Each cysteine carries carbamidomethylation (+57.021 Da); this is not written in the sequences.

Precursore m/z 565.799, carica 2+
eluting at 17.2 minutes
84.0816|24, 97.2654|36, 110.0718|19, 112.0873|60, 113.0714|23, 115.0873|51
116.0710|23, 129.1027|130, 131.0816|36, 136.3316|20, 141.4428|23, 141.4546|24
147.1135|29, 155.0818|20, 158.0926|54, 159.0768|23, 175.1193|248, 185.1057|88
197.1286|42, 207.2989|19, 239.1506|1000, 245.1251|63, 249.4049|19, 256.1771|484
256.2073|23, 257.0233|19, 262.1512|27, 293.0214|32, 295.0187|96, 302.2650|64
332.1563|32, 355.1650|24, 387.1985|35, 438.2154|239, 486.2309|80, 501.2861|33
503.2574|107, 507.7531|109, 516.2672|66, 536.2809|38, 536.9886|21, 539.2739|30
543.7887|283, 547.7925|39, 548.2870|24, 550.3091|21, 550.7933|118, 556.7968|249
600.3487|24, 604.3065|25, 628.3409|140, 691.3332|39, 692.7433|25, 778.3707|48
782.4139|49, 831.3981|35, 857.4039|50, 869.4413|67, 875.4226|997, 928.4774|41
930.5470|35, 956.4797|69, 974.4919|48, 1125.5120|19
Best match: VRPSSTPGSSR - 99%
Modifications: none | Calculated mass: 1129.5840 Da | Cleavages seen: 9 of 10 | Protein: RxLR effector candidate protein (Esi_0007_0147, D8LRS8) | Species: Ectocarpus siliculosus | Measured neutral mass: 1129.583 Da | Order taken from the database: P7-G8
Marked peaks:
  175.1193 y1
  262.1512 y2
  503.2574 y5
  604.3065 y6
  691.3332 y7
  778.3707 y8
  875.4226 y9
  438.2154 y9++
  516.2672 y10++
  256.1771 b2
  628.3409 b6
  782.4139 b8
  869.4413 b9
  956.4797 b10
  158.0926 y1-NH3
  245.1251 y2-NH3
  332.1563 y3-NH3
  486.2309 y5-NH3
  857.4039 y9-H2O
  507.7531 y10-NH3++
  239.1506 b2-NH3
  600.3487 a6
  556.7968 prec-H2O++
  155.0818 int(PG)
  112.0873 imm(R-NH3)

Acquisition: The sample was sourced from Ectocarpus siliculosus. Sample details: strain: Ec32; material: histones from isolated nuclei; extract: acid-extracted histones, SDS-PAGE gel band, protease digest. Cleavage enzyme: trypsin. Instrument: Q Exactive HF-X (fragmentation by HCD).